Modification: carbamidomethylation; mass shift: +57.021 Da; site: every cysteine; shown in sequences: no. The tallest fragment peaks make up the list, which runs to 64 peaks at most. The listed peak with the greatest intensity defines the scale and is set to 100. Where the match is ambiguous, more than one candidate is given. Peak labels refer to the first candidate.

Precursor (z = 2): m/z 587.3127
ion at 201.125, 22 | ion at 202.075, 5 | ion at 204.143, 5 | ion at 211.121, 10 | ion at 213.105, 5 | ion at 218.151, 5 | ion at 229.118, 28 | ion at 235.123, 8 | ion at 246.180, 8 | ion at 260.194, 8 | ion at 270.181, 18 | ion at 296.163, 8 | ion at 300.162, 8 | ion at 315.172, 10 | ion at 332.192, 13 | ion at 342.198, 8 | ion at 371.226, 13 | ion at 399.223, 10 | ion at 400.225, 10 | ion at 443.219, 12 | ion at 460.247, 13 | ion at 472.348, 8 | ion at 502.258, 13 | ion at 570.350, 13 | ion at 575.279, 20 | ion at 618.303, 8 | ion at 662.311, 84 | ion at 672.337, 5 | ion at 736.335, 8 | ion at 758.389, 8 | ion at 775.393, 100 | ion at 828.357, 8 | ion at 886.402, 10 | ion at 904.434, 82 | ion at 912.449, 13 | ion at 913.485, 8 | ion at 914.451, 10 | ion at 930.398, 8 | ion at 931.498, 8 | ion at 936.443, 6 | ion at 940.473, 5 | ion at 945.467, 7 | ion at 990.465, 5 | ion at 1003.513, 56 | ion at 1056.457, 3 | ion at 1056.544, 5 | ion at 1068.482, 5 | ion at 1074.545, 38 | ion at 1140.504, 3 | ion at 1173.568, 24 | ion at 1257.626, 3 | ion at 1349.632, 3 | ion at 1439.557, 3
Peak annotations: 201.125 (int IS), 229.118 (int VE), 270.181 (b3), 315.172 (y3-17), 332.192 (y3), 371.226 (a4), 399.223 (b4), 443.219 (y4-17), 460.247 (y4), 502.258 (y9^2), 575.279 (y5), 662.311 (y6), 775.393 (y7), 904.434 (y8), 1003.513 (y9), 1056.544 (y10-18), 1074.545 (y10)
Matches: {"VAVEISDQQGK": "99%"}
PTMs: none
Error: +6.1 ppm
Share of listed intensity explained: 67%
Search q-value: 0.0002
Precursor neutral mass: 1172.611 Da
Residues whose order the peaks leave open: Q9-K11

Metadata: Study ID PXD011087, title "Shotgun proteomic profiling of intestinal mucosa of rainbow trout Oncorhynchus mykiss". Organism(s): Oncorhynchus mykiss. The sample: material: posterior intestinal mucosa; treatment: Yersinia ruckeri biotype 2 (A7959-11) bath exposure; time: 3 days post exposure; extract: FASP tryptic digest. Protease used: trypsin. Acquired on TripleTOF 5600.